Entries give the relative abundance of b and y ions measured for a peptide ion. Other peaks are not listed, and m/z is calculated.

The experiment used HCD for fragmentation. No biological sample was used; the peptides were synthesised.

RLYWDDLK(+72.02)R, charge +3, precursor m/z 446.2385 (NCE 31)
```text
175.12/73% = y1
188.12/4% = y2++
244.66/10% = y3++
270.19/37% = b2
367.68/2% = b5++
375.24/90% = y2
433.26/97% = b3
488.32/68% = y3
534.26/1% = y7++
603.35/100% = y4
619.34/29% = b4
718.37/43% = y5
734.36/20% = b5
849.39/26% = b6
904.45/7% = y6
962.47/1% = b7
```

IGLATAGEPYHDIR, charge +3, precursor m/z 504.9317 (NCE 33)
```text
171.11/35% = b2
175.12/85% = y1
270.65/3% = y4++
284.20/10% = b3
288.20/69% = y2
352.18/3% = y5++
355.23/5% = b4
400.71/38% = y6++
403.23/8% = y3
456.28/4% = b5
493.74/8% = y8++
529.26/7% = y9++
540.29/11% = y4
579.78/9% = y10++
615.30/9% = y11++
700.35/9% = y13++
703.35/7% = y5
800.40/100% = y6
929.45/6% = y7
986.47/37% = y8
1057.51/22% = y9
1158.55/9% = y10
1229.59/6% = y11
```

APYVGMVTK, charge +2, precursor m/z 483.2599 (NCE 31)
```text
147.11/100% = y1
169.10/45% = b2
248.16/15% = y2
332.16/9% = b3
347.23/8% = y3
431.23/5% = b4
447.74/90% = y8++
478.27/6% = y4
488.25/5% = b5
535.29/40% = y5
619.29/1% = b6
634.36/47% = y6
718.36/1% = b7
797.42/45% = y7
819.41/3% = b8
894.48/6% = y8
```

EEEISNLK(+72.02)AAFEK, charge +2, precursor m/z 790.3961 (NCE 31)
```text
147.11/100% = y1
259.09/48% = b2
276.16/17% = y2
388.14/47% = b3
423.22/18% = y3
439.75/4% = y7++
494.26/35% = y4
565.30/56% = y5
702.29/1% = b6
765.41/53% = y6
878.50/11% = y7
992.54/36% = y8
1079.57/60% = y9
1192.66/18% = y10
1321.70/17% = y11
1450.74/6% = y12
```

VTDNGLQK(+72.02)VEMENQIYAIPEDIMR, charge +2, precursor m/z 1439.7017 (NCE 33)
```text
175.12/10% = y1
306.16/3% = y2
419.24/14% = y3
534.27/9% = y4
728.36/4% = b7
760.37/100% = y6
873.45/15% = y7
928.47/4% = b8
944.49/12% = y8
1027.54/3% = b9
1107.55/21% = y9
1108.55/9% = b19++
1156.58/3% = b10
1220.63/6% = y10
1348.69/3% = y11
1462.74/8% = y12
1591.78/5% = y13
1722.82/4% = y14
1851.86/9% = y15
1950.93/5% = y16
```